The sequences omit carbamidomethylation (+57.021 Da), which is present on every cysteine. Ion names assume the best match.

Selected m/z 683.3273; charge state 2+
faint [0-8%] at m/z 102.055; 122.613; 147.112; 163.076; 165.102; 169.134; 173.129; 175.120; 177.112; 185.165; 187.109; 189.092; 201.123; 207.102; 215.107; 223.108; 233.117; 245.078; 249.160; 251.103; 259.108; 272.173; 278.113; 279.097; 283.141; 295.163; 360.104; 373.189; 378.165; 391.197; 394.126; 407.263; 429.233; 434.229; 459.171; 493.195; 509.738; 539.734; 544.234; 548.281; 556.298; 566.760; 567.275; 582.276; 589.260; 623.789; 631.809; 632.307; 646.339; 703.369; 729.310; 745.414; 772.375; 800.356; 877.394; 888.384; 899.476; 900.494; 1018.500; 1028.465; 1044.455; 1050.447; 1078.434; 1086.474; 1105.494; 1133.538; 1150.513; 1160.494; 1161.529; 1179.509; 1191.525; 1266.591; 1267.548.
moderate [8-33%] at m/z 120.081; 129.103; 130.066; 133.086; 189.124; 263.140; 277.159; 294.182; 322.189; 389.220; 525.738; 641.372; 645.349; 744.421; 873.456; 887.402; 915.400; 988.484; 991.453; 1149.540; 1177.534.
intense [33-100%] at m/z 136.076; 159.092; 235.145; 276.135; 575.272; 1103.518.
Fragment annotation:
immonium Y	136.076
a_2	235.145
y_9	1103.518
immonium W	159.092
b_9	1177.534
b_2	263.140
b_8	991.453
y_8	988.484
y_2	189.124
y_7	873.456
y_6	744.421
y_5	645.349
a_9	1149.540
y_10	1266.591
YD internal	279.097
b_9^2	589.260
b_3	378.165
YD-CO internal	251.103
b_7	877.394
DE internal	245.078
DDE internal	360.104
b_4	493.195
VRNW internal	556.298
YDD internal	394.126
immonium E	102.055
DDEV internal	459.171
y_9-NH3	1086.474
b_9-NH3	1160.494
Matches: {"VYDDEVRNWIG": 0.99}
Molecular formula: C61H88N16O20; Calculated mass: 1364.6361 Da; Share of listed intensity explained: 52%; Backbone bonds with an ion: 9 of 10; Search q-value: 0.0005; Neutral mass: 1364.640 Da; Specificity: one end was not made by the enzyme; Order not fixed by the main ion series: I10-G11

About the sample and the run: Source organism: Marchantia polymorpha. Digestion protease: trypsin. Acquisition: HCD on Q Exactive.